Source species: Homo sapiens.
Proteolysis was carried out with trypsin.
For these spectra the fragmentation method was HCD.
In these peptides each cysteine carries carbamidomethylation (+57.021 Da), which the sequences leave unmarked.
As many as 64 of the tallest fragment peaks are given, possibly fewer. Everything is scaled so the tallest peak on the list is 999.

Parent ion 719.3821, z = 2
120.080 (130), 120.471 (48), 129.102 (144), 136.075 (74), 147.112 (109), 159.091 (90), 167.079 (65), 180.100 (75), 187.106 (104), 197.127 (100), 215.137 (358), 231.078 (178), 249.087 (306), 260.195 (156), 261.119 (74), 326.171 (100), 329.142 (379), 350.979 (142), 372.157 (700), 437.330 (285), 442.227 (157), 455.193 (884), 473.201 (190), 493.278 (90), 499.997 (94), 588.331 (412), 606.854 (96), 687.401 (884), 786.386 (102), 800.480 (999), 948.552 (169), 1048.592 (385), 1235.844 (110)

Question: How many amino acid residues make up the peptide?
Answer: Its length is 12 residues.

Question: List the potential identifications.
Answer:
  EIM[+15.9949]TFLVNDVLK: 0.99

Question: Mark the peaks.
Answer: 800.48 y7, 687.40 y6, 372.16 b3-H2O, 588.33 y5, 1048.59 y9, 329.14 internal VND, 215.14 a2, 249.09 internal M[+15.9949]T, 473.20 b4-H2O, 231.08 internal M[+15.9949]T-H2O, 442.23 internal LVND, 260.20 y2, 129.10 y1-H2O, 120.08 imm(F), 147.11 y1, 326.17 b3-CH4SO

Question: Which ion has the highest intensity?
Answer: Ion: y7. m/z: 800.480. Corresponds to the last 7 residues (LVNDVLK), charge 1+.

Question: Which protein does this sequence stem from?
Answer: Abnormal spindle-like microcephaly-associated protein (ASPM, Q8IZT6), residues 120 to 131.